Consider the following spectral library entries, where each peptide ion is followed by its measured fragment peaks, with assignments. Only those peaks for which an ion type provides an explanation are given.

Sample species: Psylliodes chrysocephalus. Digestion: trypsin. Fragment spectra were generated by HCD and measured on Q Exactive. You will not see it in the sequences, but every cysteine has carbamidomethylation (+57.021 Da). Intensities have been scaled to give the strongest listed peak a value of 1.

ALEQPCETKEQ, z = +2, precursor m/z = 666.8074
{157.133, 0.615} (a2)
{185.129, 0.508} (b2)
{258.108, 0.218} (y2-H2O)
{314.172, 0.371} (b3)
{404.210, 0.127} (y3)
{446.197, 0.230} (y7++)
{505.259, 0.100} (y4)
{745.316, 0.146} (PCETKE internal)
{891.390, 1.000} (y7)
Conf.: 0.99